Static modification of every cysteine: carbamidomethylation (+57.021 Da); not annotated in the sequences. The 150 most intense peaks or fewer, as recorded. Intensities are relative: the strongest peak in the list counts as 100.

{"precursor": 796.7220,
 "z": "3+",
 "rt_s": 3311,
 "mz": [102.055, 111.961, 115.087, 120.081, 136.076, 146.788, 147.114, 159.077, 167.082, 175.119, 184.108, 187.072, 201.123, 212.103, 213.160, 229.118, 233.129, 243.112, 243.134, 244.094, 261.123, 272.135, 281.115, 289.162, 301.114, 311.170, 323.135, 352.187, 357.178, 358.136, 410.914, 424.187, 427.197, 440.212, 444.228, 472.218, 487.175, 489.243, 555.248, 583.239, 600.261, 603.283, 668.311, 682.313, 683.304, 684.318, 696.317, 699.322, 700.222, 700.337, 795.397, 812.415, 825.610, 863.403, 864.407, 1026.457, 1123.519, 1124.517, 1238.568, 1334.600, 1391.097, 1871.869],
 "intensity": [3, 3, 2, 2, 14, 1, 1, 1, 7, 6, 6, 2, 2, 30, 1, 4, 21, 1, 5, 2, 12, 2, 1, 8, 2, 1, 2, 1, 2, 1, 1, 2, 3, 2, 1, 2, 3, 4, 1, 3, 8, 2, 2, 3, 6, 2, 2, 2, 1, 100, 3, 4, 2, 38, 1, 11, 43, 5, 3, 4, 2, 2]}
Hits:
- IDAGNELVLEPNPYYPNAENR - 0.99
Calculated monoisotopic mass: 2387.1394 Da | Share of listed intensity explained: 86% | Observed mass: 2387.144 Da
Peak assignments:
y1 175.119
y2 289.162
y4 489.243
y5 603.283
y6 700.337
y7 863.403
y8 1026.457
y9 1123.519
y11 1334.600
b2 229.118
b4 357.178
b6 600.261
b8 812.415
y2-NH3 272.135
y4-NH3 472.218
y6-NH3 683.304
b6-NH3 583.239
b7-NH3 696.317
a2 201.123
internal DA-CO 159.077
internal PN-CO 184.108
internal DA 187.072
internal PN 212.103
internal LV 213.160
internal PY-CO 233.129
internal EL 243.134
internal NE 244.094
internal PY 261.123
internal GNE 301.114
internal DAGN 358.136
internal PYY 424.187
imm(E) 102.055
imm(Y) 136.076
y7 isotope 864.407
y9 isotope 1124.517

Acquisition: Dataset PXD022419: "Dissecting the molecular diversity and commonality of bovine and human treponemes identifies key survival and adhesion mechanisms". Sample conditions: organism: Treponema pedis; material: cell pellet. The digestion used trypsin. Acquisition instrument: Q Exactive.